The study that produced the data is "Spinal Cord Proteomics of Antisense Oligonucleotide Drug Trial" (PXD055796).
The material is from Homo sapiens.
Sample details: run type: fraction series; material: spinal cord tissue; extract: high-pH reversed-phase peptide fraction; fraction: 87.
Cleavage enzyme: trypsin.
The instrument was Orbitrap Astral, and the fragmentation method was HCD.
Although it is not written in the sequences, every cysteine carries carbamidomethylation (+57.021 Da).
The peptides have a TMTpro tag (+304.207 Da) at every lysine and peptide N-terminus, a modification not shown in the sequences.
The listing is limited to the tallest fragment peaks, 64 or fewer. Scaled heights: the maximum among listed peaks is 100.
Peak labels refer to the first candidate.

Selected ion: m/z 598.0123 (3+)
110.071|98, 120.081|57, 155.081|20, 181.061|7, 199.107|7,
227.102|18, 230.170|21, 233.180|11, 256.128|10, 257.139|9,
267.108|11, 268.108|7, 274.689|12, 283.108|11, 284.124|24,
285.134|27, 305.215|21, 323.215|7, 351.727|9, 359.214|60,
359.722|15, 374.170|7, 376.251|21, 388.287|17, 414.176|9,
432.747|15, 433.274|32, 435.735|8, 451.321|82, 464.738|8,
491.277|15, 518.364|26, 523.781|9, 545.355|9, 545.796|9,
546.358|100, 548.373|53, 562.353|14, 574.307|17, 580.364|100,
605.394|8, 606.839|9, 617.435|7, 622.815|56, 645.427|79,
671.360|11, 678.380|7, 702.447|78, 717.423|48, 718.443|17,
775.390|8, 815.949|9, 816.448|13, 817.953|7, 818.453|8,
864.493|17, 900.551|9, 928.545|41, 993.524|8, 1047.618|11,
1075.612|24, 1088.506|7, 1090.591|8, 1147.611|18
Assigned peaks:
m/z 451.321: y1 +K
m/z 580.364: y2 +E
m/z 717.423: y3 +H
m/z 359.214: y3 2+
m/z 864.493: y4 +F
m/z 432.747: y4 2+
m/z 1090.591: y6 +PE
m/z 545.796: y6 2+
m/z 1147.611: y7 +G
m/z 574.307: y7 2+
m/z 376.251: b1 +A
m/z 433.274: b2 +G
m/z 546.358: b3 +L
m/z 645.427: b4 +V
m/z 702.447: b5 +G
m/z 928.545: b7 +PE
m/z 1075.612: b8 +F
m/z 606.839: b9 2+ +H
m/z 671.360: b10 2+ +E
m/z 562.353: y2-H2O
m/z 518.364: a3
m/z 617.435: a4
m/z 900.551: a7
m/z 1047.618: a8
m/z 155.081: int(GP)
m/z 199.107: int(PE-CO)
m/z 227.102: int(PE)
m/z 257.139: int(FH-CO)
m/z 267.108: int(HE)
m/z 284.124: int(GPE)
m/z 285.134: int(FH)
m/z 374.170: int(PEF)
m/z 414.176: int(EFH)
m/z 110.071: imm. H
m/z 120.081: imm. F
m/z 305.215: intact tag
Top hit: AGLVGPEFHEK, secure
Chemical formula: C70[13C]14H132N16[15N]4O22; Matched intensity: 75%; Cleavages seen: 9 of 10; Protein match: Plectin (PLEC, Q15149); Position in protein: 3221-3231; Organism: Homo sapiens; Residues whose order the peaks leave open: P6-E7